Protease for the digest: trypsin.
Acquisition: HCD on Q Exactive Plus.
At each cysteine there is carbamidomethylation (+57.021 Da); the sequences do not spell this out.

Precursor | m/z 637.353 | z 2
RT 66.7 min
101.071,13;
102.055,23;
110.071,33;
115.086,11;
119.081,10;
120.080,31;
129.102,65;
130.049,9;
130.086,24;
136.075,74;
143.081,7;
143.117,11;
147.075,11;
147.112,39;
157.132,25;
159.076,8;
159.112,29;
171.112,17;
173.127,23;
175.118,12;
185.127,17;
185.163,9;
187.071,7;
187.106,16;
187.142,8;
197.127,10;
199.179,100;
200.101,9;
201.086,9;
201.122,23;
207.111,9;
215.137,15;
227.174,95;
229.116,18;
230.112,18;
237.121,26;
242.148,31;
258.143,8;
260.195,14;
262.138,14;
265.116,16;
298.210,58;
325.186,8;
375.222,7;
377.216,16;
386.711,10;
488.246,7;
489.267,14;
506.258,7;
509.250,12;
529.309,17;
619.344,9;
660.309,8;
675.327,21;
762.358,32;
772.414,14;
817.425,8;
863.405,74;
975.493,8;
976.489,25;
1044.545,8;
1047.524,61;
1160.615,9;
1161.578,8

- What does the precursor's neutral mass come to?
  In daltons, 1272.691, from (m/z − 1.00728) × 2.

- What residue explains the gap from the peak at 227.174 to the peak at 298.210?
  Taking the difference yields 71.036, in agreement with alanine (A), residue mass 71.037.

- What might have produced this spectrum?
  1) ILAITSGENIDK (99%)

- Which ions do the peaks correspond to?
  147.112 is y1, 262.138 is y2, 375.222 is y3, 489.267 is y4, 675.327 is y6, 762.358 is y7, 863.405 is y8, 976.489 is y9, 1047.524 is y10, 1160.615 is y11, 227.174 is b2, 298.210 is b3, 129.102 is y1-H2O, 130.086 is y1-NH3, 199.179 is a2, 157.132 is int. LA-CO, 159.076 is int. GE-CO, 185.127 is int. LA, 187.071 is int. GE, 187.142 is int. IT-CO, 197.127 is int. IT-H2O, 201.122 is int. ID-CO, 215.137 is int. IT, 229.116 is int. ID, 102.055 is immonium E